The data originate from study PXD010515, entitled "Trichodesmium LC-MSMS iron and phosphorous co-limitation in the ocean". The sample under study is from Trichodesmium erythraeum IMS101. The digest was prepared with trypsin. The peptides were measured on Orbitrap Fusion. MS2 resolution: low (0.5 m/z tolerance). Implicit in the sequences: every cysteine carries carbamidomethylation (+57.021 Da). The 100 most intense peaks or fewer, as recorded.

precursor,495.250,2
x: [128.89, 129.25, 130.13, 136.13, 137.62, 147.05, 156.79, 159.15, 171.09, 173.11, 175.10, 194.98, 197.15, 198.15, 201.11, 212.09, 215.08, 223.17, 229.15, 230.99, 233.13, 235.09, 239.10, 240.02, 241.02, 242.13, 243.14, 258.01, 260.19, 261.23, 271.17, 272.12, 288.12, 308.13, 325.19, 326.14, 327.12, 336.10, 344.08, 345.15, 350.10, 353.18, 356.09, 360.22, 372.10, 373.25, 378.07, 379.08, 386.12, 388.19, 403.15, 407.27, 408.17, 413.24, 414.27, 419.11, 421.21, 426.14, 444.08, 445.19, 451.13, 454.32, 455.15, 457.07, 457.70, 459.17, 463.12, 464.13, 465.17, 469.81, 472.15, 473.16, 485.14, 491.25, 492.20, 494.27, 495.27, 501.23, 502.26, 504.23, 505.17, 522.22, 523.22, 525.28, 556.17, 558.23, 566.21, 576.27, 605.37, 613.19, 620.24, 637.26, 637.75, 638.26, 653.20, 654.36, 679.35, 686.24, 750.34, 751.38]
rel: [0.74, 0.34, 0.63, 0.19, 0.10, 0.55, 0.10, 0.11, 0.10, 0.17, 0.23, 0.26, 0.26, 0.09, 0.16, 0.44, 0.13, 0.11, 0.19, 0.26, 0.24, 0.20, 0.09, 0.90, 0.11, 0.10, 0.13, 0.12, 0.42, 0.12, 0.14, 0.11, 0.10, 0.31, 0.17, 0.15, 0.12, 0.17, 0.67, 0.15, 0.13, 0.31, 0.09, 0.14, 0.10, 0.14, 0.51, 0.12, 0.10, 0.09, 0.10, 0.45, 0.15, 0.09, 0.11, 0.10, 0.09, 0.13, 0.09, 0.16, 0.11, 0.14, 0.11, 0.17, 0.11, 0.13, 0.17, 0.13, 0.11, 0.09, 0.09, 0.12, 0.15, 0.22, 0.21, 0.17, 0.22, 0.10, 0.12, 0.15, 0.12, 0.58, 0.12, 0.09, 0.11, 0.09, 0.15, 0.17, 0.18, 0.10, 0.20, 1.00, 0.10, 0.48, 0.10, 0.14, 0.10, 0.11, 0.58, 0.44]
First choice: [Gln->pyro-Glu]-QQIDDFIK
Match confidence: firm, 99%
Could also be: -
PTMs: cyclisation to pyroglutamate on the N-terminus
Theoretical neutral mass: 988.4866 Da
Explained intensity: 29%
Backbone bonds with an ion: 6 of 7
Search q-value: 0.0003
Source protein: Cytochrome b559 subunit alpha (psbE, Q10YT0)
Protein positions: 75-82
Protein's organism: Trichodesmium erythraeum
Observed mass: 988.485 Da
Annotated peaks:
  147.05 y1
  260.19 y2
  407.27 y3
  522.22 y4
  637.26 y5
  750.34 y6
  240.02 b2
  353.18 b3
  243.14 y2-17
  336.10 b3-17
  451.13 b4-17
  212.09 a2
  325.19 a3
  408.17 y3 M+1
  523.22 y4 M+1